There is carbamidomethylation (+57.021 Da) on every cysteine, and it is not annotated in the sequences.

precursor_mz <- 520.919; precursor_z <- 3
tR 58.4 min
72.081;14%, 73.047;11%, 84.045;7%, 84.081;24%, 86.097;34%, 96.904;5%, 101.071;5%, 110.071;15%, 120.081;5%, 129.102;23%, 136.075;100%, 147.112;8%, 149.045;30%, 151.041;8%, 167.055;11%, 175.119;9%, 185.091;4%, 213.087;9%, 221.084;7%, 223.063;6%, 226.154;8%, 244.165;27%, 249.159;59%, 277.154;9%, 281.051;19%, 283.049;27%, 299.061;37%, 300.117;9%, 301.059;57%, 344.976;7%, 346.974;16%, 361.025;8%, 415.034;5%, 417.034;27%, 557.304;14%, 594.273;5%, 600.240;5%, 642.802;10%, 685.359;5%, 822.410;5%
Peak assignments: y1 (147.11), y2 (244.17), y6 (557.30), y7 (685.36), y8 (822.41), y11^2 (594.27), y12^2 (642.80), b2 (277.15), y1-18 (129.10), y2-18 (226.15), a2 (249.16), int PD-28 (185.09), int PD (213.09), int PDS (300.12), int PDSYH (600.24), imm. Q-17 (84.05), imm. K-17 (84.08), imm. L/I (86.10), imm. Q (101.07), imm. H (110.07), imm. Y (136.08)
Hits:
  YLPDSYHQGAANPK (high, 99%)
PTMs: none
Elemental formula: C70H101N19O22
Calculated monoisotopic mass: 1559.7369 Da
Residues the ladder does not order: Y1-L2, D4-Y6, G9-N12

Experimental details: The material is from Phormidium sp. OSCR. Sample conditions: material: cell pellet; treatment: 13C-bicarbonate (2% 13C); setting: stirred photobioreactor, 16:8 h light:dark. enzyme=trypsin. Precursors were fragmented using HCD; instrument: Q Exactive.